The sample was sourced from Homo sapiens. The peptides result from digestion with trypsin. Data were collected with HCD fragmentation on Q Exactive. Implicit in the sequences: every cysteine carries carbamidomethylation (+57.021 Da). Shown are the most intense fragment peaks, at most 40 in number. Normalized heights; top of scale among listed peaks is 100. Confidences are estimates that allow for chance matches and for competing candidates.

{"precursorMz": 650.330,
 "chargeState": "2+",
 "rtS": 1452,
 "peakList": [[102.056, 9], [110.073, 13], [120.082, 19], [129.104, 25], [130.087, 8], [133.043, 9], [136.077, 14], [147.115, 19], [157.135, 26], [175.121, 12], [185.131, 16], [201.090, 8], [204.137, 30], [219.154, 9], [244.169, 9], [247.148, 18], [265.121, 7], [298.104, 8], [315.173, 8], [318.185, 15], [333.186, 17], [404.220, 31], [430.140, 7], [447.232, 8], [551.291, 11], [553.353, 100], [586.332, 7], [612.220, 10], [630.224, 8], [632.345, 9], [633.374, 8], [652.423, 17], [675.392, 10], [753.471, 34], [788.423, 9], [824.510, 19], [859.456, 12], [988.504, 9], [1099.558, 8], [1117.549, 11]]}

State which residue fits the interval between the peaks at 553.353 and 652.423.
A residue mass of 99.068, that of valine (V), matches the observed gap of 99.070.

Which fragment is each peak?
102.056 is a1, 133.043 is immonium C(cam), 175.121 is y1, 201.090 is b2, 298.104 is b3-H2O, 553.353 is y5, 630.224 is b6-H2O, 652.423 is y6, 753.471 is y7, 824.510 is y8

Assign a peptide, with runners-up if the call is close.
  EADCATVPPAIR (confident)

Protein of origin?
Succinate dehydrogenase [ubiquinone] flavoprotein subunit, mitochondrial (SDHA, P31040), residues 651 to 662.

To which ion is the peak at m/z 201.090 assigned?
The peak at m/z 201.090 is assigned to b2, which represents the first 2 residues (EA), charge 1+.

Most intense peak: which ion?
That peak, m/z 553.353, is y5: the last 5 residues (PPAIR), charge 1+.